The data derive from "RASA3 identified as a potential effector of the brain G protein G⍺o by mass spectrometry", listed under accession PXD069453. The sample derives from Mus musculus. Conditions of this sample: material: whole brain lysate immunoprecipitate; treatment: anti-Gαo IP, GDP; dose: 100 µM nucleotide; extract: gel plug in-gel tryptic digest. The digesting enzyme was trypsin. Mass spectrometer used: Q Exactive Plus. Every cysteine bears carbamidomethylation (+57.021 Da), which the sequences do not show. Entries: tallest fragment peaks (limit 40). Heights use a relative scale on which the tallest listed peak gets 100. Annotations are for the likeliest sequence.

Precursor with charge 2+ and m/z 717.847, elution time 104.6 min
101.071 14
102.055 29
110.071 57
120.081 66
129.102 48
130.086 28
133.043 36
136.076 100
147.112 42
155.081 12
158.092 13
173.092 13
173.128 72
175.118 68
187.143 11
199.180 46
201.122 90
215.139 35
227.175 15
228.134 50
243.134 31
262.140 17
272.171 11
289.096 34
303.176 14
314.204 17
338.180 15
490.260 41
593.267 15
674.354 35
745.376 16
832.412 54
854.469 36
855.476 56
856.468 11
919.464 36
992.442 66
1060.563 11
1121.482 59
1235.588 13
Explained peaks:
y1 +R: 175.118
y3 +AG: 303.176
y7: 745.376
y8 +S: 832.412
y9 +C: 992.442
y10 +E: 1121.482
b2 +SL: 201.122
b3 +L: 314.204
y1-NH3: 158.092
a2: 173.128
E immonium: 102.055
C(cam) immonium: 133.043
Rank 1: SLLECSAEEIAGR
How sure: 0.99
Mods: only the fixed ones | Chemical formula: C58H99N17O23S | Calculated monoisotopic mass: 1433.6820 Da | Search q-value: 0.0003 | Species: Mus musculus